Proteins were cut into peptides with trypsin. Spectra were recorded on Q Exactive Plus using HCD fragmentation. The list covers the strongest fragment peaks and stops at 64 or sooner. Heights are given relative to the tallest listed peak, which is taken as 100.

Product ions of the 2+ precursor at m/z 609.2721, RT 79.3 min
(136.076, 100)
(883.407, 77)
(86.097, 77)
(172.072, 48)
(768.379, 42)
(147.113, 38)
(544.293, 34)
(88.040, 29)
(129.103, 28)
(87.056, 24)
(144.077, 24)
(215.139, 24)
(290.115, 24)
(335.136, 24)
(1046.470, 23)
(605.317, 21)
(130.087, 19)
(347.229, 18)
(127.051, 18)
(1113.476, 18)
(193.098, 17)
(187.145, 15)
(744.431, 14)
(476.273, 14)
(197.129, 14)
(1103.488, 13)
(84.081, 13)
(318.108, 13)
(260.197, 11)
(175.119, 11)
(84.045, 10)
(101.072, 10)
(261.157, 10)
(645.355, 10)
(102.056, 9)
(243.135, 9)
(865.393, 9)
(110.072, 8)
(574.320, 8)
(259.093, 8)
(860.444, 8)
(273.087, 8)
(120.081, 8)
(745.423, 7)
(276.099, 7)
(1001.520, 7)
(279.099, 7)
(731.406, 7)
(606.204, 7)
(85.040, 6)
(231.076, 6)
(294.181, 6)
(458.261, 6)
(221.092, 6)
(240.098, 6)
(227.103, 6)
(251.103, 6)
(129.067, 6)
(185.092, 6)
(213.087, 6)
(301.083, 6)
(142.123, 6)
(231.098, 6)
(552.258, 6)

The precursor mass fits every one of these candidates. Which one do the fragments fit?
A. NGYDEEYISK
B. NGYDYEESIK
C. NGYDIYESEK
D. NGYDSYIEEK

Option: B; peptide: NGYDYEESIK.

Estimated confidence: almost certain, 99%
Ions assigned:
| m/z | ion |
|---|---|
| 84.05 | immonium E-H2O |
| 84.08 | immonium K-NH3 |
| 86.10 | immonium L/I |
| 87.06 | a1 |
| 88.04 | immonium D |
| 102.06 | immonium E |
| 129.10 | y1-H2O |
| 130.09 | y1-NH3 |
| 136.08 | immonium Y |
| 144.08 | a2 |
| 147.11 | y1 |
| 172.07 | b2 |
| 193.10 | internal GY-CO |
| 221.09 | internal GY |
| 231.10 | internal EE-CO |
| 251.10 | internal YD-CO |
| 259.09 | internal EE |
| 260.20 | y2 |
| 279.10 | internal YD |
| 318.11 | b3-NH3 |
| 335.14 | b3 |
| 347.23 | y3 |
| 458.26 | y4-H2O |
| 476.27 | y4 |
| 605.32 | y5 |
| 768.38 | y6 |
| 865.39 | y7-H2O |
| 883.41 | y7 |
| 1046.47 | y8 |
| 1103.49 | y9 |